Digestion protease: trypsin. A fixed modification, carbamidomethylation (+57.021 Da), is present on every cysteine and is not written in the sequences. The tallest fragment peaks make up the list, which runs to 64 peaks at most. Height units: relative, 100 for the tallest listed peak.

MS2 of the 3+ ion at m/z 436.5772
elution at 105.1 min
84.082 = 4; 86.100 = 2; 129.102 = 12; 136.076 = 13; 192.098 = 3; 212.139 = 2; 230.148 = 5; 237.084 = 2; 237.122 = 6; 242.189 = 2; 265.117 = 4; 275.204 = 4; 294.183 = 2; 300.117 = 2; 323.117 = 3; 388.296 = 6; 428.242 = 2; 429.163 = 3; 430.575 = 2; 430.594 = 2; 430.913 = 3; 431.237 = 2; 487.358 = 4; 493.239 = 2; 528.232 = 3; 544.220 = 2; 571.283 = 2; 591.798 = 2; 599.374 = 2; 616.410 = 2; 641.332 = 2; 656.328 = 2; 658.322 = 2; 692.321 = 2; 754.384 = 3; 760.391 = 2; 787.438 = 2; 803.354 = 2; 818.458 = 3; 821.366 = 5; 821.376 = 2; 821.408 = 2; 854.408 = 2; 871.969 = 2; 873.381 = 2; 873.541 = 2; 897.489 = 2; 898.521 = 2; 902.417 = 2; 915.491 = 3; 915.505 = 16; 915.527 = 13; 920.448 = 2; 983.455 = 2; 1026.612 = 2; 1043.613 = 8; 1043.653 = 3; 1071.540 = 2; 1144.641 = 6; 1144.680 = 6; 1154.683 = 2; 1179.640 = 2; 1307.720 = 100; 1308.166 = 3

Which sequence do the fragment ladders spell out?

The precursor ion (m/z 436.5772, charge 3+) has a neutral mass of 1306.710 Da.

Stepping through the y ions from the C-terminus, beginning from water plus a proton (19.018):
y2 275.204: +256.186 = maybe K + K
y3 388.296: +113.092 = L/I
y4 487.358: +99.062 = V
y5 616.410: +129.052 = E
y7 818.458: +202.048 = a gap consistent with D + S
y8 915.505: +97.047 = P
y9 1043.613: +128.108 = K
y10 1144.641: +101.028 = T
Mass difference, last y ion to MH+: 163.08 = Y

b series, read from the N-terminus, starting from a proton (1.007):
b2 265.117: +264.110 = a gap consistent with T + Y
b? 692.321: +427.204 = an unassigned stretch
b? 821.366: +129.045 = E
b? 920.448: +99.082 = V
Interval from the last b ion to the full peptide (MH+ less H2O): 369.26 = an unassigned stretch

Together the steps give YTKP[202.048 Da]EVL[256.186 Da], with each open stretch written as its mass. Mass does not tell L from I, so L stands for either.

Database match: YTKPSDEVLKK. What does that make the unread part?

- SD: calculated 202.059, observed 202.048
- KK: calculated 256.190, observed 256.186
Whole peptide: calculated 1306.713 Da, measured 1306.710.

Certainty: high
Ions assigned: [(1307.720, "p"), (915.505, "y8"), (136.076, "imm Y"), (129.102, "y1-H2O"), (1043.613, "y9"), (388.296, "y3"), (1144.641, "y10"), (237.122, "a2"), (821.366, "b7"), (275.204, "y2"), (487.358, "y4"), (84.082, "imm K-NH3"), (265.117, "b2"), (818.458, "y7"), (430.913, "p-NH3+++"), (528.232, "internal PSDEV"), (429.163, "internal PSDE"), (1026.612, "y9-NH3"), (616.410, "y5"), (692.321, "b6"), (430.575, "p-H2O+++"), (300.117, "internal PSD"), (599.374, "y5-NH3"), (898.521, "y8-NH3"), (902.417, "b8-H2O"), (920.448, "b8"), (803.354, "b7-H2O"), (897.489, "y8-H2O")]